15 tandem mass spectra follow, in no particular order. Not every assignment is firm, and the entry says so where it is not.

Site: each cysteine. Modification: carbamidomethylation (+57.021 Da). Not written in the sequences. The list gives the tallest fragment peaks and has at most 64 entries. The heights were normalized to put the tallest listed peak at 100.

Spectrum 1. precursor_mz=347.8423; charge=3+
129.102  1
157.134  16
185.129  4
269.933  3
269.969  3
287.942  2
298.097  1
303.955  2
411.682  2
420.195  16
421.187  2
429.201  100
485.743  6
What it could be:
1) AICHTQPSK (85%)
Intensity explained: 91% | Bonds covered: 2 of 8
Annotated peaks: 129.102 [y1-H2O], 157.134 [a2], 185.129 [b2], 298.097 [internal-CH], 420.195 [y7-H2O++], 429.201 [y7++], 485.743 [y8++]

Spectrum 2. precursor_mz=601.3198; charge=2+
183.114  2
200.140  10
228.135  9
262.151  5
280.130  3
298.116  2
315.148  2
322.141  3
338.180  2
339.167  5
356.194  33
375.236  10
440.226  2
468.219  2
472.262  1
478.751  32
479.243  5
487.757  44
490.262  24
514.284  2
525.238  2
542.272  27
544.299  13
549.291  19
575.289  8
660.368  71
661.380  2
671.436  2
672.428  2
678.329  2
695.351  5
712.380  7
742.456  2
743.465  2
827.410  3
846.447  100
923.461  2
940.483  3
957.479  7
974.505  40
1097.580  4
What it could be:
1) NLQWGLDLSR (99%)
Intensity explained: 88% | Bonds covered: 7 of 9
Annotated peaks: 200.140 [a2], 228.135 [b2], 262.151 [y2], 315.148 [internal-QW], 338.180 [b3-H2O], 339.167 [b3-NH3], 356.194 [b3], 375.236 [y3], 478.751 [y8-H2O++], 479.243 [y8-NH3++], 487.757 [y8++], 490.262 [y4], 542.272 [b4], 544.299 [y9++], 660.368 [y6], 695.351 [b6-NH3], 712.380 [b6], 827.410 [b7], 846.447 [y7], 923.461 [b8-NH3], 940.483 [b8], 957.479 [y8-NH3], 974.505 [y8]

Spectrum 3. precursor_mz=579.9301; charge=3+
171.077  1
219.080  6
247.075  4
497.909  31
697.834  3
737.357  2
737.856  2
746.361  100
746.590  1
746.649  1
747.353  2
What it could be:
1) DMPSLEDNFYEHLK (60%)
Annotated peaks: 219.080 [a2], 247.075 [b2], 497.909 [y12+++], 697.834 [y11++], 737.357 [y12-H2O++], 737.856 [y12-NH3++], 746.361 [y12++]

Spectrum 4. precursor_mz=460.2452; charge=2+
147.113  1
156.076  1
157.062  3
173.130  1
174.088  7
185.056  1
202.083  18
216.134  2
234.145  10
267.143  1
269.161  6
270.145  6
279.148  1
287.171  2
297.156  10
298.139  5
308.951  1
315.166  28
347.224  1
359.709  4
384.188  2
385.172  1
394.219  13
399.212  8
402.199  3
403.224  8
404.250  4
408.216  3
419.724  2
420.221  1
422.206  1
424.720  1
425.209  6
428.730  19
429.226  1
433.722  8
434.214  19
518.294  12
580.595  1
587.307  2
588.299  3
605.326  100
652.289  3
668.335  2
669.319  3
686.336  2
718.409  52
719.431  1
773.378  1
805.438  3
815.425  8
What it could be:
1) NSLSNGISK (99%)
Intensity explained: 73% | Bonds covered: 8 of 8
Annotated peaks: 147.113 [y1], 174.088 [a2], 185.056 [b2-NH3], 202.083 [b2], 216.134 [y2-H2O], 234.145 [y2], 287.171 [a3], 297.156 [b3-H2O], 298.139 [b3-NH3], 315.166 [b3], 347.224 [y3], 359.709 [y7++], 384.188 [b4-H2O], 385.172 [b4-NH3], 394.219 [y8-H2O++], 402.199 [b4], 403.224 [y8++], 404.250 [y4], 518.294 [y5], 588.299 [y6-NH3], 605.326 [y6], 668.335 [b7-H2O], 669.319 [b7-NH3], 718.409 [y7], 773.378 [b8], 805.438 [y8]

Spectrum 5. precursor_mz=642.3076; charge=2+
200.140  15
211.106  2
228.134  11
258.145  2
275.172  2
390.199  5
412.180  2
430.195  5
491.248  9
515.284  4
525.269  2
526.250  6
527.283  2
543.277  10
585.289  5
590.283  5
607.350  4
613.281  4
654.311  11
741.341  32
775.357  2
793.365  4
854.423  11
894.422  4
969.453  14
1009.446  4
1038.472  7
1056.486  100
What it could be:
1) NISDLSYTDQK (99%)
Intensity explained: 96% | Bonds covered: 9 of 10
Annotated peaks: 200.140 [a2], 211.106 [b2-NH3], 228.134 [b2], 258.145 [y2-NH3], 275.172 [y2], 390.199 [y3], 412.180 [b4-H2O], 430.195 [b4], 491.248 [y4], 515.284 [a5], 525.269 [b5-H2O], 526.250 [b5-NH3], 543.277 [b5], 585.289 [y10++], 613.281 [b6-NH3], 654.311 [y5], 741.341 [y6], 775.357 [b7-H2O], 793.365 [b7], 854.423 [y7], 894.422 [b8], 969.453 [y8], 1009.446 [b9], 1038.472 [y9-H2O], 1056.486 [y9]

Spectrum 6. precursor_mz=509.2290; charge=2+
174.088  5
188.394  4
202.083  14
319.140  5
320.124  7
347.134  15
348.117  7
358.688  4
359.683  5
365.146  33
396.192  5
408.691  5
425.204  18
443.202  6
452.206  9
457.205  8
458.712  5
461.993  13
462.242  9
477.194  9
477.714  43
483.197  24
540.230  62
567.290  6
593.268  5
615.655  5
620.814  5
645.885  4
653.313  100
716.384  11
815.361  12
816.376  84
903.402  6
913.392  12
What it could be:
1) NSYIDYDK (99%)
Intensity explained: 64% | Bonds covered: 5 of 7
Annotated peaks: 174.088 [a2], 202.083 [b2], 347.134 [b3-H2O], 348.117 [b3-NH3], 365.146 [b3], 408.691 [y6++], 425.204 [y3], 443.202 [y7-H2O++], 452.206 [y7++], 540.230 [y4], 653.313 [y5], 816.376 [y6], 903.402 [y7]

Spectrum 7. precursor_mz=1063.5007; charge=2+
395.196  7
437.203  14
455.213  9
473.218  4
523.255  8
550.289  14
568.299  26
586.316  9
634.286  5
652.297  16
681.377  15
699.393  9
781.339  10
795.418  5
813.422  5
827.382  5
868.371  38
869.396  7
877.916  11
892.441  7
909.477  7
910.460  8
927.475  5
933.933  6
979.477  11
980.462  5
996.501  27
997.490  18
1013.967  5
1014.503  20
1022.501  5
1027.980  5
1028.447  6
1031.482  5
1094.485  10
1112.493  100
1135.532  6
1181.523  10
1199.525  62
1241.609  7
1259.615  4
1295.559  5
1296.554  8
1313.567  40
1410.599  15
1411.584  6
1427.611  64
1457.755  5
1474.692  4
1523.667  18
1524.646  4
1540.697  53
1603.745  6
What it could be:
1) ELETILNNSPFSEEQTM(ox)K (99%)
Intensity explained: 86% | Bonds covered: 12 of 17
Annotated peaks: 395.196 [y3], 455.213 [b4-H2O], 473.218 [b4], 523.255 [y4], 568.299 [b5-H2O], 634.286 [y5-H2O], 652.297 [y5], 681.377 [b6-H2O], 699.393 [b6], 781.339 [y6], 795.418 [b7-H2O], 827.382 [y14++], 868.371 [y7], 869.396 [y15-NH3++], 877.916 [y15++], 909.477 [b8-H2O], 910.460 [b8-NH3], 927.475 [b8], 933.933 [y16-NH3++], 996.501 [b9-H2O], 997.490 [b9-NH3], 1014.503 [b9], 1094.485 [y9-H2O], 1112.493 [y9], 1135.532 [y10-CH4SO], 1181.523 [y10-H2O], 1199.525 [y10], 1241.609 [b11-NH3], 1295.559 [y11-H2O], 1296.554 [y11-NH3], 1313.567 [y11], 1410.599 [y12-NH3], 1427.611 [y12], 1474.692 [b13], 1523.667 [y13-NH3], 1540.697 [y13], 1603.745 [b14]

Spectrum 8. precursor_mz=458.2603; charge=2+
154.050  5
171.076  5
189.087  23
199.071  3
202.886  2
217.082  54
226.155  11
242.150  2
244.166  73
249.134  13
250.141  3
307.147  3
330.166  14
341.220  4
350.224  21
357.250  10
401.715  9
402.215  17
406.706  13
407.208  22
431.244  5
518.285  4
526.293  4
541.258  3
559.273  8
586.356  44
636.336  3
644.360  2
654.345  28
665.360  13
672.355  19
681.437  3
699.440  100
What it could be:
1) SEIQTIPK (90%)
Intensity explained: 77% | Bonds covered: 4 of 7
Annotated peaks: 189.087 [a2], 199.071 [b2-H2O], 217.082 [b2], 226.155 [y2-H2O], 242.150 [internal-IQ], 244.166 [y2], 330.166 [b3], 341.220 [y6-H2O++], 350.224 [y6++], 357.250 [y3], 541.258 [b5-H2O], 559.273 [b5], 586.356 [y5], 644.360 [a6], 654.345 [b6-H2O], 672.355 [b6], 699.440 [y6]

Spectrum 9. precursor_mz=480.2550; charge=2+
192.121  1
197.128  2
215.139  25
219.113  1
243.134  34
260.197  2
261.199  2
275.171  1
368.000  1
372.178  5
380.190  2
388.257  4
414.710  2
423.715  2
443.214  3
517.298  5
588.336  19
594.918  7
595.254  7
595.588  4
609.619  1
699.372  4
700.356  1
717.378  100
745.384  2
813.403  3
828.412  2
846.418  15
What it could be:
1) IEEAELQK (99%)
Intensity explained: 88% | Bonds covered: 7 of 7
Annotated peaks: 215.139 [a2], 243.134 [b2], 275.171 [y2], 372.178 [b3], 388.257 [y3], 414.710 [y7-H2O++], 423.715 [y7++], 443.214 [b4], 517.298 [y4], 588.336 [y5], 699.372 [y6-H2O], 700.356 [y6-NH3], 717.378 [y6], 813.403 [b7], 828.412 [y7-H2O], 846.418 [y7]

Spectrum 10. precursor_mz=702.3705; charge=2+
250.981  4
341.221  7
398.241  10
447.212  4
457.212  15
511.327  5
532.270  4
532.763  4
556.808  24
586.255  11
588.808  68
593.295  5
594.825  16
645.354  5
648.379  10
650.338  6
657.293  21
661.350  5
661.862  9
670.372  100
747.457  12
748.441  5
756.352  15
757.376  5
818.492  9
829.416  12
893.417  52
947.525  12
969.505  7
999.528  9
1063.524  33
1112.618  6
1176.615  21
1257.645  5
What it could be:
1) NILGIHVAEYM(ox)K (99%)
Intensity explained: 86% | Bonds covered: 10 of 11
Annotated peaks: 341.221 [b3], 398.241 [b4], 447.212 [y7++], 457.212 [y3], 511.327 [b5], 532.270 [y9++], 556.808 [y10-CH4SO++], 586.255 [y4], 588.808 [y10++], 593.295 [y5-CH4SO], 645.354 [y11++], 648.379 [b6], 657.293 [y5], 670.372 [prec-CH4SO++], 747.457 [b7], 756.352 [y6], 818.492 [b8], 893.417 [y7], 947.525 [b9], 999.528 [y9-CH4SO], 1063.524 [y9], 1112.618 [y10-CH4SO], 1176.615 [y10], 1257.645 [b11]

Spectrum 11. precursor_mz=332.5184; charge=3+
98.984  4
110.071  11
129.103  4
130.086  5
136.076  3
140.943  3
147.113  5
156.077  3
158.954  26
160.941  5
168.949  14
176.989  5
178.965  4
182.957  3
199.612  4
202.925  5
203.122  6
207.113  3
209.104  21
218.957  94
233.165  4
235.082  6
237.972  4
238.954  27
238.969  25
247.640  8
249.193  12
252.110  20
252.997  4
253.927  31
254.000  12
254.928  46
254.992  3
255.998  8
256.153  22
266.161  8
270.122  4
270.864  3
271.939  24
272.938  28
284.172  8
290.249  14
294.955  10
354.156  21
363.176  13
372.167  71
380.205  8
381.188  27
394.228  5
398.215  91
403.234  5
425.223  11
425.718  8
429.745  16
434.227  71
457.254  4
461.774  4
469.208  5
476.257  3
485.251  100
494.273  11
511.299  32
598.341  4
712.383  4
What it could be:
1) HAYLLNHK (99%)
Intensity explained: 49% | Bonds covered: 7 of 7
Annotated peaks: 110.071 [H immonium], 129.103 [y1-H2O], 130.086 [y1-NH3], 136.076 [Y immonium], 147.113 [y1], 199.612 [y3++], 209.104 [b2], 247.640 [y4-NH3++], 252.110 [internal-NH], 256.153 [y4++], 266.161 [y2-H2O], 284.172 [y2], 354.156 [b3-H2O], 372.167 [b3], 380.205 [y3-H2O], 381.188 [y3-NH3], 394.228 [y6++], 398.215 [y3], 425.223 [b7++], 429.745 [y7++], 457.254 [a4], 485.251 [b4], 494.273 [y4-NH3], 511.299 [y4], 598.341 [b5], 712.383 [b6]

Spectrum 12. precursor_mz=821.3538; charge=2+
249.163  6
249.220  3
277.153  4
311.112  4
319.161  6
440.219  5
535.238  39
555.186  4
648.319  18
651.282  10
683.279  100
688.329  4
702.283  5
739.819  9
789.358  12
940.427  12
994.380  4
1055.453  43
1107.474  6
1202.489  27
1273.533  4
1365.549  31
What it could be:
1) YLYM(ox)DEYLSEGDK (99%)
Intensity explained: 95% | Bonds covered: 8 of 12
Annotated peaks: 249.163 [a2], 277.153 [b2], 319.161 [y3], 440.219 [b3], 535.238 [y5], 648.319 [y6], 651.282 [y11-CH4SO++], 683.279 [y11++], 702.283 [b5], 739.819 [y12++], 789.358 [prec-CH4SO++], 940.427 [y8], 994.380 [b7], 1055.453 [y9], 1107.474 [b8], 1202.489 [y10], 1365.549 [y11]

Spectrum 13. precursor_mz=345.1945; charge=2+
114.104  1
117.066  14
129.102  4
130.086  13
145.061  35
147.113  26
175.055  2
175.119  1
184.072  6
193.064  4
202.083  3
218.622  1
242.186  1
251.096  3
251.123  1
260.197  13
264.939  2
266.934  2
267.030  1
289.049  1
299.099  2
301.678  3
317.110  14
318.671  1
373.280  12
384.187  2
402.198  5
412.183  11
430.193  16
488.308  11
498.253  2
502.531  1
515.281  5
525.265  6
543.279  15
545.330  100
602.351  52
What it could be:
1) SGGDIIK (90%)
Intensity explained: 93% | Bonds covered: 6 of 6
Annotated peaks: 117.066 [a2], 129.102 [y1-H2O], 130.086 [y1-NH3], 145.061 [b2], 147.113 [y1], 184.072 [b3-H2O], 202.083 [b3], 242.186 [y2-H2O], 260.197 [y2], 299.099 [b4-H2O], 301.678 [y6++], 317.110 [b4], 373.280 [y3], 402.198 [a5], 412.183 [b5-H2O], 430.193 [b5], 488.308 [y4], 515.281 [a6], 525.265 [b6-H2O], 543.279 [b6], 545.330 [y5], 602.351 [y6]

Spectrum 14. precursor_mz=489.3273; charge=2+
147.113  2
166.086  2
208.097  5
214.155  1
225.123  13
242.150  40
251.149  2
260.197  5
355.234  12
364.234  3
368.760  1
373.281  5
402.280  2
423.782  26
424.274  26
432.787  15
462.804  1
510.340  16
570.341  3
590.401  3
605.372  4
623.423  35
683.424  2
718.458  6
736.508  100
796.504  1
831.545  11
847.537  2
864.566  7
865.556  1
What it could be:
1) IQILHILK (98%)
Intensity explained: 87% | Bonds covered: 7 of 7
Annotated peaks: 147.113 [y1], 214.155 [a2], 225.123 [b2-NH3], 242.150 [b2], 251.149 [internal-LH], 260.197 [y2], 355.234 [b3], 364.234 [internal-ILH], 368.760 [y6++], 373.281 [y3], 424.274 [y7-NH3++], 432.787 [y7++], 510.340 [y4], 605.372 [b5], 623.423 [y5], 718.458 [b6], 736.508 [y6], 831.545 [b7], 847.537 [y7-NH3], 864.566 [y7]

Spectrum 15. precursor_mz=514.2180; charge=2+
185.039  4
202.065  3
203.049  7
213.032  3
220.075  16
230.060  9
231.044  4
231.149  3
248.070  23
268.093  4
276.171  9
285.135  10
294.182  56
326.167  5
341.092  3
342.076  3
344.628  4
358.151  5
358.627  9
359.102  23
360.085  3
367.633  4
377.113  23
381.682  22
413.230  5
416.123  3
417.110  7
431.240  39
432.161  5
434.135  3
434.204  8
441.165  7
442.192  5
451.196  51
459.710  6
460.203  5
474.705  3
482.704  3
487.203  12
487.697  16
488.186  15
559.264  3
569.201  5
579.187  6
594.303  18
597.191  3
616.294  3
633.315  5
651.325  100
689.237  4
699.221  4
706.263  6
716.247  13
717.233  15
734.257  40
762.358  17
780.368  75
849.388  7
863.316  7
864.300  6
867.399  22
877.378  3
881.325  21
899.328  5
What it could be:
1) CSEGYHFK (98%)
Intensity explained: 74% | Bonds covered: 7 of 7
Annotated peaks: 220.075 [a2], 230.060 [b2-H2O], 248.070 [b2], 276.171 [y2-H2O], 285.135 [internal-HF], 294.182 [y2], 326.167 [y5++], 358.151 [internal-GYH], 358.627 [b6-H2O++], 359.102 [b3-H2O], 367.633 [b6++], 377.113 [b3], 381.682 [y6-H2O++], 413.230 [y3-H2O], 416.123 [b4-H2O], 431.240 [y3], 432.161 [b7-H2O++], 434.135 [b4], 434.204 [y7++], 441.165 [b7++], 579.187 [b5-H2O], 594.303 [y4], 651.325 [y5], 706.263 [a6], 716.247 [b6-H2O], 734.257 [b6], 762.358 [y6-H2O], 780.368 [y6], 849.388 [y7-H2O], 863.316 [b7-H2O], 867.399 [y7], 881.325 [b7]

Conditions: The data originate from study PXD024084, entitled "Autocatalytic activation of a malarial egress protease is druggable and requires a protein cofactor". The sample material stems from Plasmodium falciparum 3D7. The digesting enzyme was trypsin. Tandem mass spectra were obtained on Orbitrap Fusion Lumos by means of CID fragmentation.